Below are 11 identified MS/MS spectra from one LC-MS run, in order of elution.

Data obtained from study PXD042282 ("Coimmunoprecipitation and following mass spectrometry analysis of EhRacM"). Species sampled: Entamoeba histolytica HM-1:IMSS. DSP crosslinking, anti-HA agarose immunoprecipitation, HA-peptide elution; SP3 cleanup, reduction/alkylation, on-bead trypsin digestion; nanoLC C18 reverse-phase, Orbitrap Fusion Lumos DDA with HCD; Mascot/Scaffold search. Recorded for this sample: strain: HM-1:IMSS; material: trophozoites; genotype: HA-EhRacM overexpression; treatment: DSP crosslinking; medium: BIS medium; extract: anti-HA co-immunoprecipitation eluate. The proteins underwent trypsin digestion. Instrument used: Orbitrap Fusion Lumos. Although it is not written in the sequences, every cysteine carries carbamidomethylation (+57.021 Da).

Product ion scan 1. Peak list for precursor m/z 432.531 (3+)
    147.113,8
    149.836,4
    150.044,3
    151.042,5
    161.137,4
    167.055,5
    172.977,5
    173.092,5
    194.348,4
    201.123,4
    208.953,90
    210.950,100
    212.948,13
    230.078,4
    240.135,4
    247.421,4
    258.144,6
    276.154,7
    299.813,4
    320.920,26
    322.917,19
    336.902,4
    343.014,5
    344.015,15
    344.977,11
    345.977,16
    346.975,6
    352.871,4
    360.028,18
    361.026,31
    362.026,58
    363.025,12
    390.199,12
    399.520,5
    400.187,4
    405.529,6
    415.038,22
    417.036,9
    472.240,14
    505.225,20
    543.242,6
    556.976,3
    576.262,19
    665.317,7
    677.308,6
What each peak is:
147.113 y1
276.154 y2
390.199 y3
505.225 y4
576.262 y5
677.308 y6
472.240 b4
258.144 y2-H2O
Sequence: KLDDM[+15.9949]TADNEK (prob. 0.90)
Modified residues: oxidation on M5
Elemental formula: C51H86N14O23S
Theoretical neutral mass: 1294.5711 Da
Bond coverage: 7 of 10
Order taken from the database: K1-D4

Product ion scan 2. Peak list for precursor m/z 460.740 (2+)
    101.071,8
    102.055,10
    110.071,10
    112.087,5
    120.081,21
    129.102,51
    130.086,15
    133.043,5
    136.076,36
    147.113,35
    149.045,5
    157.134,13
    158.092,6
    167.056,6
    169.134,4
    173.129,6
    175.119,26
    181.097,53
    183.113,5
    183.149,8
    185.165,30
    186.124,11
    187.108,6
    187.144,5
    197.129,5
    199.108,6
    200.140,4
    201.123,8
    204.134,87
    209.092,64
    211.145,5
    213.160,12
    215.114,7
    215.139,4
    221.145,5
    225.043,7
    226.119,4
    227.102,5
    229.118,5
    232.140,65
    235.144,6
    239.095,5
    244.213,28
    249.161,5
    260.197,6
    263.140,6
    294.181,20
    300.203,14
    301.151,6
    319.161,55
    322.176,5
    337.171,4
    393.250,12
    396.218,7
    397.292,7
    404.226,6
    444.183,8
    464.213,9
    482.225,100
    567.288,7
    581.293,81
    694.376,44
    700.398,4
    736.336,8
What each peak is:
147.113 y1
204.134 y2
319.161 y3
482.225 y4
581.293 y5
694.376 y6
396.218 y7 2+
227.102 b2
129.102 y1-H2O
130.086 y1-NH3
186.124 y2-H2O
187.108 y2-NH3
301.151 y3-H2O
464.213 y4-H2O
209.092 b2-H2O
322.176 b3-H2O
102.055 a1
199.108 a2
183.149 internal-PI-CO
185.165 internal-IV-CO
211.145 internal-PI
213.160 internal-IV
235.144 internal-VY-CO
263.140 internal-VY
136.076 imm(Y)
Sequence: EPIVYDGK (prob. 0.99)
Modified residues: none
Elemental formula: C42H65N9O14
Theoretical neutral mass: 919.4651 Da
Bond coverage: 7 of 7
Order taken from the database: none

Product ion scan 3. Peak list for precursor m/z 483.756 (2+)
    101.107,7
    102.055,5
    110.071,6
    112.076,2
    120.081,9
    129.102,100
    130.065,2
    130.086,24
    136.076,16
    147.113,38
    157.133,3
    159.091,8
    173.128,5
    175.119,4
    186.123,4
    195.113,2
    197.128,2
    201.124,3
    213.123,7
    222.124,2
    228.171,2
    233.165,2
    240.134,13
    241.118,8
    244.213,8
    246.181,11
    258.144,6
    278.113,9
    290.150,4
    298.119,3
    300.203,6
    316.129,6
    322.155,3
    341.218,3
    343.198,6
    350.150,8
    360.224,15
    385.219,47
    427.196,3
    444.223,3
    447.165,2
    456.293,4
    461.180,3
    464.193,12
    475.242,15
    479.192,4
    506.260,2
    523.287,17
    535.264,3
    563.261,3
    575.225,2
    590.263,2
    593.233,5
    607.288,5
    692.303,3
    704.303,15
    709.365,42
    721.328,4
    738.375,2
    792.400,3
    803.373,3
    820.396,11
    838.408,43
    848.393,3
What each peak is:
147.113 y1
246.181 y2
360.224 y3
523.287 y4
709.365 y5
838.408 y6
258.144 b2
444.223 b3
607.288 b4
721.328 b5
820.396 b6
129.102 y1-H2O
130.086 y1-NH3
228.171 y2-H2O
343.198 y3-NH3
506.260 y4-NH3
240.134 b2-H2O
241.118 b2-NH3
427.196 b3-NH3
590.263 b4-NH3
704.303 b5-NH3
803.373 b6-NH3
101.107 a1
792.400 a6
475.242 parent-NH3 2+
278.113 internal-YN
298.119 internal-EW-H2O
316.129 internal-EW
322.155 internal-WY-CO
350.150 internal-WY
461.180 internal-EWY-H2O
464.193 internal-WYN
479.192 internal-EWY
563.261 internal-WYNV
593.233 internal-EWYN
102.055 imm(E)
136.076 imm(Y)
159.091 imm(W)
Sequence: KEWYNVK (prob. 0.99)
Modified residues: none
Elemental formula: C46H67N11O12
Theoretical neutral mass: 965.4971 Da
Bond coverage: 6 of 6
Order taken from the database: none

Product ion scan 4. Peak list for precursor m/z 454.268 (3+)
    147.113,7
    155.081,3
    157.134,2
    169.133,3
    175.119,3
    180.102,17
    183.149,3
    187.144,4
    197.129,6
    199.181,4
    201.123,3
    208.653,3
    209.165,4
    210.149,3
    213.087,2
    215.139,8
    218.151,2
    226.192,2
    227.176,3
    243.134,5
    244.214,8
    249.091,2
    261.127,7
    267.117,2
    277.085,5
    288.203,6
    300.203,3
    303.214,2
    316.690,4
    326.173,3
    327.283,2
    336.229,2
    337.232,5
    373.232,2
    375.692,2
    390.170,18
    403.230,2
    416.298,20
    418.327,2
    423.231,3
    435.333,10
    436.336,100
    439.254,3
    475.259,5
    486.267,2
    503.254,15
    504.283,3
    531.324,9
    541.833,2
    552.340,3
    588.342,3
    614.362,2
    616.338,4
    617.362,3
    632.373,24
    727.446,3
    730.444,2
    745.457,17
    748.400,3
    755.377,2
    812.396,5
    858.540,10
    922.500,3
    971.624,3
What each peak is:
147.113 y1
303.214 y2
416.298 y3
208.653 y3 2+
531.324 y4
632.373 y5
316.690 y5 2+
745.457 y6
373.232 y6 2+
858.540 y7
971.624 y8
261.127 b2
390.170 b3
503.254 b4
616.338 b5
614.362 y5-H2O
727.446 y6-H2O
541.833 y9-H2O 2+
197.129 b2-CH4SO
326.173 b3-CH4SO
439.254 b4-CH4SO
552.340 b5-CH4SO
475.259 a4
588.342 a5
486.267 internal-TDLR
Sequence: LM[+15.9949]EIILTDLRK (prob. 0.99)
Modified residues: oxidation on M2
Elemental formula: C60H109N15O18S
Theoretical neutral mass: 1359.7796 Da
Bond coverage: 9 of 10
Order taken from the database: L1-M2

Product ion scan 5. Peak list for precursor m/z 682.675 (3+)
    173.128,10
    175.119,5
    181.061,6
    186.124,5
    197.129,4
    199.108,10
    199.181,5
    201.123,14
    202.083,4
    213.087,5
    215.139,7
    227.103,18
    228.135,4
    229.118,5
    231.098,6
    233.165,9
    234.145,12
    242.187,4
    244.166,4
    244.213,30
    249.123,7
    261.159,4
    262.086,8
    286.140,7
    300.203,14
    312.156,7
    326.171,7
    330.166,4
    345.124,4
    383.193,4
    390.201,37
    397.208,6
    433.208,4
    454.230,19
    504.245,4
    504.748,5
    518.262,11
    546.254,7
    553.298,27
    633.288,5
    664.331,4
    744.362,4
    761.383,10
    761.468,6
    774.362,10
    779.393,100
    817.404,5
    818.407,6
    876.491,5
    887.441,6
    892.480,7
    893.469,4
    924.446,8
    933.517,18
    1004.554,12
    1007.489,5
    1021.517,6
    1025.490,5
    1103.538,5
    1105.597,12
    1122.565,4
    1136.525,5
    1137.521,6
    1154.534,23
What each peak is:
234.145 y2
397.208 y3
199.108 y3 2+
454.230 y4
553.298 y5
779.393 y7
390.201 y7 2+
892.480 y8
1021.517 y9
1122.565 y10
242.187 b2
761.383 b6
924.446 b7
1025.490 b8
1154.534 b9
664.331 y6-H2O
744.362 b6-NH3
1007.489 b8-H2O
504.245 b8-H2O 2+
1136.525 b9-H2O
201.123 internal-EV-CO
213.087 internal-TE-H2O
227.103 internal-PE
229.118 internal-EV
231.098 internal-TE
286.140 internal-EVG
326.171 internal-PEV
383.193 internal-PEVG
546.254 internal-PEVGY
633.288 internal-PEVGYS
504.748 b8-H2O 2+ iso1
1137.521 b9-H2O iso1
Sequence: IKEFENYTEIPEVGYSK (prob. 0.99)
Modified residues: none
Elemental formula: C94H140N20O31
Theoretical neutral mass: 2044.9993 Da
Bond coverage: 10 of 16
Order taken from the database: I1-K2, E3-N6, P11-E12, S16-K17

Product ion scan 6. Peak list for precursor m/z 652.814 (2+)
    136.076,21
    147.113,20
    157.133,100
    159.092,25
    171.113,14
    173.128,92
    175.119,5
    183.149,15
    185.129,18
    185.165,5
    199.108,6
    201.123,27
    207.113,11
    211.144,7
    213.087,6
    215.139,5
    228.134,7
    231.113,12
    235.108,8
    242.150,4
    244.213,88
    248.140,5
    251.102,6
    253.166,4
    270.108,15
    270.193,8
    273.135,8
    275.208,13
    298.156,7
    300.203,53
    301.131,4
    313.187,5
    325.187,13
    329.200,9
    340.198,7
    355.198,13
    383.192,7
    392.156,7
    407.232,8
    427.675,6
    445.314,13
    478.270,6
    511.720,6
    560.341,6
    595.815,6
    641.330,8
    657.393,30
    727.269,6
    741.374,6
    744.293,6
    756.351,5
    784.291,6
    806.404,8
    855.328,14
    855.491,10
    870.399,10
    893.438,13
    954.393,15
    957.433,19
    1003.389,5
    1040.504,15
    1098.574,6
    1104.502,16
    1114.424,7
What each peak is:
147.113 y1
407.232 y3
478.270 y4
641.330 y5
870.399 y7
957.433 y8
1104.502 y9
201.123 b2
806.404 y7-CH4SO
893.438 y8-CH4SO
1040.504 y9-CH4SO
173.128 a2
136.076 imm(Y)
Sequence: SIFSNDYAM[+15.9949]LK (prob. 0.99)
Modified residues: oxidation on M9
Elemental formula: C58H89N13O19S
Theoretical neutral mass: 1303.6118 Da
Bond coverage: 7 of 10
Order taken from the database: S1-I2, N5-D6, M9-L10

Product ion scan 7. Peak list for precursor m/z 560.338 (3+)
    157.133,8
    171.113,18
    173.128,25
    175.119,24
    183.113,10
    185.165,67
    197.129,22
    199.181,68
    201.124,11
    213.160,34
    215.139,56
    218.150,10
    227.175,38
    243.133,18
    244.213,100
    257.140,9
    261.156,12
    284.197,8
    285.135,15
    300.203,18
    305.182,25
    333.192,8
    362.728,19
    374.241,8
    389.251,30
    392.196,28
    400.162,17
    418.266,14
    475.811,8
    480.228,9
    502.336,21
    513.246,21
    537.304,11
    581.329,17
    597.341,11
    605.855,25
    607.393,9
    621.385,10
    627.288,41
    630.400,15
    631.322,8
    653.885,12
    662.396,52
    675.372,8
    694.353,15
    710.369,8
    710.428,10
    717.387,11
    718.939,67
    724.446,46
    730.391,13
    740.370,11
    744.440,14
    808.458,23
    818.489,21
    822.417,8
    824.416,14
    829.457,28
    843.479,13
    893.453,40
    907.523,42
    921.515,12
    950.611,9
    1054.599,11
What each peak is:
175.119 y1
389.251 y3
502.336 y4
630.400 y5
744.440 y6
1054.599 y9
605.855 y10 2+
662.396 y11 2+
718.939 y12 2+
243.133 b2
597.341 y10-NH3 2+
653.885 y11-NH3 2+
710.428 y12-NH3 2+
607.393 b5-H2O
818.489 b7-H2O
215.139 a2
Sequence: ELIIRPNVNQITIR (prob. 0.99)
Modified residues: none
Elemental formula: C74H131N23O21
Theoretical neutral mass: 1677.9890 Da
Bond coverage: 9 of 13
Order taken from the database: E1-L2, P6-V8, T12-I13
Looks chimeric with: HFDINLNNEYLSAK (3+, m/z 559.95): y2 218.150, b2 285.135, y3 305.182, b3 400.162, y4 418.266, b4 513.246, y5 581.329, b5 627.288, y6 710.369, b6 740.370, y7 824.416

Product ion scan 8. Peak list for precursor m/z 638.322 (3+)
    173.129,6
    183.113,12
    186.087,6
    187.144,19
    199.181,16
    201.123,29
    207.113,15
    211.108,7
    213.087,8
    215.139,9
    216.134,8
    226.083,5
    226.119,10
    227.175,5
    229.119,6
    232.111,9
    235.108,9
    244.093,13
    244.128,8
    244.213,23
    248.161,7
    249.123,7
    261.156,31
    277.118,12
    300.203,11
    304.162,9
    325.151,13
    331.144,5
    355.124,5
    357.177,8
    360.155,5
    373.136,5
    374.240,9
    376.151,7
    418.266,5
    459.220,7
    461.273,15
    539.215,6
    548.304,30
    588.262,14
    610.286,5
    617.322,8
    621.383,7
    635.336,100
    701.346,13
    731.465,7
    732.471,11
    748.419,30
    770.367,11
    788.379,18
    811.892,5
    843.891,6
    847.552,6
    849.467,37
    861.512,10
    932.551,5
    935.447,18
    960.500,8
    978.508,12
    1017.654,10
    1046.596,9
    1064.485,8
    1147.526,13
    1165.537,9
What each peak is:
261.156 y2
374.240 y3
461.273 y4
548.304 y5
635.336 y6
748.419 y7
849.467 y8
978.508 y9
216.134 b2
459.220 b4
588.262 b5
701.346 b6
788.379 b7
935.447 b8
1064.485 b9
1165.537 b10
770.367 b14 2+
244.128 y2-NH3
617.322 y6-H2O
960.500 y9-H2O
1147.526 b10-H2O
173.129 internal-LS-CO
183.113 internal-LS-H2O
187.144 internal-TL-CO
201.123 internal-LS
207.113 internal-SF-CO
215.139 internal-TL
226.083 internal-EN-H2O
235.108 internal-SF
244.093 internal-EN
249.123 internal-FE-CO
277.118 internal-FE
355.124 internal-ENE-H2O
357.177 internal-NEL
373.136 internal-ENE
Sequence: SKENELSFETLSSSLNK (prob. 0.99)
Modified residues: none
Elemental formula: C81H133N21O32
Theoretical neutral mass: 1911.9426 Da
Bond coverage: 13 of 16
Order taken from the database: S1-K2, E3-N4, N16-K17
Looks chimeric with: CVAVLLPHVIR (2+, m/z 638.88): b3 331.144, y5 621.383, y7 847.552, y9 1017.654

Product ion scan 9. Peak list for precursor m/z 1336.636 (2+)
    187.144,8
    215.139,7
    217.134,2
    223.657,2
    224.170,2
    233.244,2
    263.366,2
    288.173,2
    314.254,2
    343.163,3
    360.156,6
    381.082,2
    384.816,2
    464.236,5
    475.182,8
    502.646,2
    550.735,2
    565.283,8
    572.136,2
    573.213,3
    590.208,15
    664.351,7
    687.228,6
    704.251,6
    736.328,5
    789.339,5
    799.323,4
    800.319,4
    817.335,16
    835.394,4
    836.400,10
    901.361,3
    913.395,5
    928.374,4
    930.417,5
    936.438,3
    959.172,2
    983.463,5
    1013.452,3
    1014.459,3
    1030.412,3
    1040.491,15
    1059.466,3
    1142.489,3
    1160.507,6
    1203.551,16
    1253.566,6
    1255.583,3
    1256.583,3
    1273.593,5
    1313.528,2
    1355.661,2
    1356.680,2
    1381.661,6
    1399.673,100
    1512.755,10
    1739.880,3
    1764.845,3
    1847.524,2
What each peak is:
464.236 y4
565.283 y5
664.351 y6
836.400 y8
983.463 y9
1040.491 y10
1203.551 y11
1399.673 y13
1512.755 y14
1739.880 y16
215.139 b2
1160.507 b10
1273.593 b11
1381.661 y13-H2O
1142.489 b10-H2O
1255.583 b11-H2O
187.144 a2
343.163 internal-DNL
360.156 internal-PFD
475.182 internal-PFDD
590.208 internal-PFDDD
704.251 internal-PFDDDN
1256.583 b11-H2O iso1
Sequence: TLEPFDDDNLIPVYGFGDVTTTDK (prob. 0.90)
Modified residues: none
Elemental formula: C120H178N26O43
Theoretical neutral mass: 2671.2541 Da
Bond coverage: 11 of 23
Order taken from the database: T1-L2, E3-D8, N9-L10, P12-V13, G17-D18, T21-K24

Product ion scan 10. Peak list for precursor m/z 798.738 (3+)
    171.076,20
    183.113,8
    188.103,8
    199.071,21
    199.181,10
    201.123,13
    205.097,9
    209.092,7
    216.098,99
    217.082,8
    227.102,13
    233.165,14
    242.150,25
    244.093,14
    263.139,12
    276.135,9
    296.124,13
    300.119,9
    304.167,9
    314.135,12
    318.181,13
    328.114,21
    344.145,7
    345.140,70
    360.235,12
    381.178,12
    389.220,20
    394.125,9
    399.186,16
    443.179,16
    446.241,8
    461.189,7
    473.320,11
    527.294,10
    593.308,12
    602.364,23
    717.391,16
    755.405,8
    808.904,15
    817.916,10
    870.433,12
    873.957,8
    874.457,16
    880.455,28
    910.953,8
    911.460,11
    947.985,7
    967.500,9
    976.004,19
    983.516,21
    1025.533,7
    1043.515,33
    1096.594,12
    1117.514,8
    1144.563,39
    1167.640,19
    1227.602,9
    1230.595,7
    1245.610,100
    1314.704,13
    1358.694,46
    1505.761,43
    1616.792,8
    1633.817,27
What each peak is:
360.235 y3
473.320 y4
602.364 y5
717.391 y6
880.455 y7
1043.515 y8
1144.563 y9
1245.610 y10
1358.694 y11
1505.761 y12
1633.817 y13
873.957 y14 2+
976.004 y16 2+
1025.533 y17 2+
216.098 b2
345.140 b3
1227.602 y10-H2O
1616.792 y13-NH3
808.904 y13-NH3 2+
199.071 b2-NH3
328.114 b3-NH3
188.103 a2
205.097 internal-GF
242.150 internal-IQ
244.093 internal-NE
276.135 internal-QF
304.167 internal-VGF
318.181 internal-GFI
389.220 internal-FIQ
446.241 internal-GFIQ
874.457 y14 2+ iso1
Sequence: TNEVGFIQFITTYYDELGRK (prob. 0.99)
Modified residues: none
Elemental formula: C110H164N26O34
Theoretical neutral mass: 2393.1903 Da
Bond coverage: 15 of 19
Order taken from the database: T1-N2, G5-F6, G18-K20

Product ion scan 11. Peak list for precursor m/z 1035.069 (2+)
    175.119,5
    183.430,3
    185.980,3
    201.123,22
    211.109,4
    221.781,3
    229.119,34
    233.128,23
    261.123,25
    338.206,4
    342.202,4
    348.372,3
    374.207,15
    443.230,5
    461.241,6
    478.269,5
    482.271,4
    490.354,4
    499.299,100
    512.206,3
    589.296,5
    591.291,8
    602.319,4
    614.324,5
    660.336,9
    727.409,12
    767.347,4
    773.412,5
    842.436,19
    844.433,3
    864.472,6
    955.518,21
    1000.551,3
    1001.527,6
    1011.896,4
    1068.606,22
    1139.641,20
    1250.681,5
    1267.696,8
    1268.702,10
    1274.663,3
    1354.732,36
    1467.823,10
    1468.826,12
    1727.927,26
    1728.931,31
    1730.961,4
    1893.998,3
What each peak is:
175.119 y1
499.299 y4
614.324 y5
727.409 y6
842.436 y7
955.518 y8
1068.606 y9
1139.641 y10
1267.696 y11
1354.732 y12
1467.823 y13
1727.927 y15
864.472 y15 2+
229.119 b2
342.202 b3
602.319 b5
1001.527 b9
482.271 y4-NH3
1250.681 y11-NH3
211.109 b2-H2O
201.123 a2
233.128 internal-PY-CO
261.123 internal-PY
374.207 internal-IPY
461.241 internal-PYLS
589.296 internal-PYLSQ
660.336 internal-PYLSQA
1268.702 y11 iso1
1468.826 y13 iso1
1728.931 y15 iso1
Sequence: EVIPYLSQALLDLDPQVR (prob. 0.99)
Modified residues: none
Elemental formula: C94H153N23O29
Theoretical neutral mass: 2068.1205 Da
Bond coverage: 13 of 17
Order taken from the database: E1-V2, P4-Y5, P15-V17